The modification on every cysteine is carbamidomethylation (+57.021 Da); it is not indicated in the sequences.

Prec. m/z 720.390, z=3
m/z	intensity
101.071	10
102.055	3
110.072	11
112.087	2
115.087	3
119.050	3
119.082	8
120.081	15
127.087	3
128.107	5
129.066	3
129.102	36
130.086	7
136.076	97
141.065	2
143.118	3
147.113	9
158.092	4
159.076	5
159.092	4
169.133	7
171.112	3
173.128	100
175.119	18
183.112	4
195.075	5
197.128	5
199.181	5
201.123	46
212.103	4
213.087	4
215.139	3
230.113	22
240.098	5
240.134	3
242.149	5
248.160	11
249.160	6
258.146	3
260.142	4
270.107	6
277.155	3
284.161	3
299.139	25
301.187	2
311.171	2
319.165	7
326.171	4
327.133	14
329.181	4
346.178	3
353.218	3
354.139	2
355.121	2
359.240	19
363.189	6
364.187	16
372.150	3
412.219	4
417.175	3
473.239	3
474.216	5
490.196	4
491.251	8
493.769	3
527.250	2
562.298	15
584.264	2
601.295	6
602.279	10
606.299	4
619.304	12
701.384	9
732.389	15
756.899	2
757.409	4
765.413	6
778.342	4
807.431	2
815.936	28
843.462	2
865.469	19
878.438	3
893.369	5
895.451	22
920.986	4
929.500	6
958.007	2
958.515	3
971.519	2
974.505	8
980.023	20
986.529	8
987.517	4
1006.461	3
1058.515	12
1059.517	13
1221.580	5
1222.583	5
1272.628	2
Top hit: TVTQVTQGTIRPAANFDAIR [0.99]
PTMs: none; Molecular formula: C93H155N29O30; Matched intensity: 37%; Taxon: Homo sapiens; Stretches of unproven order: T1-V2, G8-R11, P12-N15, F16-D17, A18-I19
Annotated peaks: 101.071 Q immonium | 112.087 R-NH3 immonium | 120.081 F immonium | 158.092 y_1-NH3 | 173.128 a_2 | 175.119 y_1 | 183.112 b_2-H2O | 201.123 b_2 | 240.134 int PAA | 284.161 b_3-H2O | 311.171 y_5++ | 329.181 int VTQ | 359.240 y_3 | 412.219 b_4-H2O | 701.384 y_13++ | 756.899 y_14-NH3++ | 765.413 y_14++ | 815.936 y_15++ | 865.469 y_16++ | 920.986 y_17-NH3++ | 929.500 y_17++ | 971.519 y_18-NH3++ | 974.505 y_9 | 980.023 y_18++

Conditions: Source organism: Homo sapiens. Conditions of this sample: material: breast tumor biopsy tissue; clinical group: breast adenocarcinoma. Fragmentation method: HCD.